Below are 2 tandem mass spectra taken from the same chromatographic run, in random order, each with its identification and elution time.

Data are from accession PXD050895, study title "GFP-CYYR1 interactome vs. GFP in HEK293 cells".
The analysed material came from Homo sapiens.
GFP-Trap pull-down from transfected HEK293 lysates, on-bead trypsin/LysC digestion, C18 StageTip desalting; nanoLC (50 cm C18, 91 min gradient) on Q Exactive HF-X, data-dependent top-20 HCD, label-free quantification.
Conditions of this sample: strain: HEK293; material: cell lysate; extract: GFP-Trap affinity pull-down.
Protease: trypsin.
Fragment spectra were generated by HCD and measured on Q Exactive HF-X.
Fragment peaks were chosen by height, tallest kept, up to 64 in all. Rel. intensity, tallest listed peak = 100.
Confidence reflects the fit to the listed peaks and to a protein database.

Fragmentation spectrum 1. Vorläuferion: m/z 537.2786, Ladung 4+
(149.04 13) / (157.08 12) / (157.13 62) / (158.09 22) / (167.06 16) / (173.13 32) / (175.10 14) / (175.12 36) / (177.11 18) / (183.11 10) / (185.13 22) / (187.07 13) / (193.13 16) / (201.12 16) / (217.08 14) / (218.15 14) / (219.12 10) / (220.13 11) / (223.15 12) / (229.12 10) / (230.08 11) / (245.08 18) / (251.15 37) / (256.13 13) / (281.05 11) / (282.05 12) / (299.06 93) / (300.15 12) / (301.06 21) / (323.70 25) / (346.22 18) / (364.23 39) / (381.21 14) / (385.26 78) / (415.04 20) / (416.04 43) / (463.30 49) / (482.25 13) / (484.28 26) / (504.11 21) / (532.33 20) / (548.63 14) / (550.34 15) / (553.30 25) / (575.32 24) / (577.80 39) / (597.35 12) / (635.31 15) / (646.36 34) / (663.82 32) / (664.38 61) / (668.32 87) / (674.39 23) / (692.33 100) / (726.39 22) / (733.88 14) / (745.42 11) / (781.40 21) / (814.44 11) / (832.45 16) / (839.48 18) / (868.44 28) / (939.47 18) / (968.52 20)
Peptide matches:
- HLLVSNVGGDGEEIERFFK [0.99]
Marked peaks: 223.15 a2 | 230.08 GGD internal | 251.15 b2 | 346.22 b3-H2O | 364.23 b3 | 463.30 b4 | 532.33 b5-H2O | 550.34 b5 | 577.80 y9++ | 597.35 y4 | 635.31 y10++ | 646.36 b6-H2O | 663.82 y11++ | 664.38 b6 | 692.33 y12++ | 726.39 y5 | 839.48 y6 | 939.47 y17-H2O++ | 968.52 y7
tR = 67.2 min

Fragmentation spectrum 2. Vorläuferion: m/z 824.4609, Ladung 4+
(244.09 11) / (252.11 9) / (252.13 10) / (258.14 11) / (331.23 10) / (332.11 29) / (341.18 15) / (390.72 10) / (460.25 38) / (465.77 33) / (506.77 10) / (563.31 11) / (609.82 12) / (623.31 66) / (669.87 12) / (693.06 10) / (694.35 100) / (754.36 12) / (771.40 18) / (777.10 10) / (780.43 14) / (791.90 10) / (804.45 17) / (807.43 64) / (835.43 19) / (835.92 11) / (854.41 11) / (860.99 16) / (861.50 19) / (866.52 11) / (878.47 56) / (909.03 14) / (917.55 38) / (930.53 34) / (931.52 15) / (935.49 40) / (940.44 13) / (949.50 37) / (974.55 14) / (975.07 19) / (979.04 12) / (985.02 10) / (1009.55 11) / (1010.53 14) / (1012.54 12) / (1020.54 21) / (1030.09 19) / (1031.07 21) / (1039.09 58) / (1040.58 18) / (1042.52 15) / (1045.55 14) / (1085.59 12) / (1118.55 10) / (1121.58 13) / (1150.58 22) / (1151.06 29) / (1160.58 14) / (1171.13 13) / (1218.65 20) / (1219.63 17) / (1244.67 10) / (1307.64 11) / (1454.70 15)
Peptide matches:
- QATKDAGVIAGLNVLRIINEPTAAAIAYGLDR [0.99]
Marked peaks: 244.09 NE internal | 341.18 PTAA internal | 460.25 y4 | 506.77 b11++ | 563.31 b12++ | 609.82 y12++ | 623.31 y5 | 669.87 b14++ | 693.06 b20+++ | 694.35 y6 | 754.36 b8-NH3 | 771.40 b8 | 804.45 b16++ | 807.43 y7 | 835.43 y16-H2O++ | 860.99 b17++ | 861.50 b17++ 13C | 878.47 y8 | 909.03 b18-NH3++ | 917.55 b18++ | 949.50 y9 | 974.55 b19++ | 979.04 y18++ | 1012.54 b11 | 1020.54 y10 | 1030.09 b20-H2O++ | 1039.09 b20++ | 1085.59 y20++ | 1121.58 y11 | 1218.65 y12 | 1244.67 b25++
tR = 94.1 min